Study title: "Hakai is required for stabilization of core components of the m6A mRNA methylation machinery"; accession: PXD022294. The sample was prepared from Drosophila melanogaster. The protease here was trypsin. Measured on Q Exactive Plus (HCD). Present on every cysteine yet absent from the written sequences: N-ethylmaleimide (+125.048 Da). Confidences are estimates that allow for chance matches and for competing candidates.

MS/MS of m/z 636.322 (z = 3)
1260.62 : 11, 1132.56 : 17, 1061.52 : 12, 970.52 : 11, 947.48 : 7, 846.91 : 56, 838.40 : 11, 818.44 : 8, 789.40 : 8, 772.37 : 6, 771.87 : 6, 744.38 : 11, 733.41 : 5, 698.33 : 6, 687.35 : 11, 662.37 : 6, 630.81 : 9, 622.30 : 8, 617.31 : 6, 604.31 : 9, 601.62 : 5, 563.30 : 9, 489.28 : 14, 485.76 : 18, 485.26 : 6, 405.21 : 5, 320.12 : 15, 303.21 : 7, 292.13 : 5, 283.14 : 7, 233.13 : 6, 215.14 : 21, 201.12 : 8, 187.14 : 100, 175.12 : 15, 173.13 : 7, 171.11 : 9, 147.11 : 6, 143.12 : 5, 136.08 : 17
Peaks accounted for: 175.12 [y1 +R]; 303.21 [y2 +K]; 489.28 [y4 +GE]; 604.31 [y5 +D]; 818.44 [y7 +TI]; 947.48 [y8 +E]; 1061.52 [y9 +N]; 1132.56 [y10 +A]; 1260.62 [y11 +Q]; 630.81 [y11^2+]; 687.35 [y12^2+ +L]; 789.40 [y14^2+ +GF]; 846.91 [y15^2+ +N(+0.98)]; 215.14 [b2 +TL]; 622.30 [y11-NH3^2+]; 838.40 [y15-NH3^2+]; 187.14 [a2]; 320.12 [internal N(+0.98)GF]
Best match: TLN(+0.98)GFLQANETIDGEKR
Confidence in the match: high
Alternative assignments: none in contention
Mods: deamidation on N3
Chemical formula: C81H131N23O30
Backbone bonds with an ion: 12 of 16
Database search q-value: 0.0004
Species: Drosophila melanogaster